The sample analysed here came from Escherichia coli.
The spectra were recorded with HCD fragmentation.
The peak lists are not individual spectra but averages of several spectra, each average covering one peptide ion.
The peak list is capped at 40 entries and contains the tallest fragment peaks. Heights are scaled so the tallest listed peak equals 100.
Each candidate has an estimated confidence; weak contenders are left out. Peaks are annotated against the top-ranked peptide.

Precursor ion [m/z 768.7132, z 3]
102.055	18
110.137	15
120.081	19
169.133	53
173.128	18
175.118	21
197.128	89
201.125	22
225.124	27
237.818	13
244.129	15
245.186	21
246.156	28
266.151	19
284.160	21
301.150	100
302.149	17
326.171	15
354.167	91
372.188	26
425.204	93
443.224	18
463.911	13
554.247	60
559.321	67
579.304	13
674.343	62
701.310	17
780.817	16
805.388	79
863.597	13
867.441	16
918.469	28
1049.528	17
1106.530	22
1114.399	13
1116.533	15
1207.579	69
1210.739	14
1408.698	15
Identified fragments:
y1 +R: 175.12
y2 +A: 246.16
y5 +AIE: 559.32
y6 +D: 674.34
y7 +M: 805.39
y8 +L: 918.47
y9 +M: 1049.53
y10 +G: 1106.53
y11 +T: 1207.58
b2 +E[-18.0106]I: 225.12
b3 +E: 354.17
b4 +A: 425.20
b5 +E: 554.25
b6 +F: 701.31
y16-NH3^2: 867.44
a2: 197.13
a3: 326.17
internal SI-CO: 173.13
internal SI: 201.13
internal PVS-H2O: 266.15
internal PVS: 284.16
internal GML: 302.15
Imm-E: 102.06
Imm-F: 120.08
Candidate peptides:
1. E[-18.0106]IEAEFPVSITGMLMDAIEAR	very high
Elemental formula: C101H162N24O33S2 | Theoretical neutral mass: 2303.1178 Da | Residues whose order the peaks leave open: E1-I2, P7-I10, A17-E19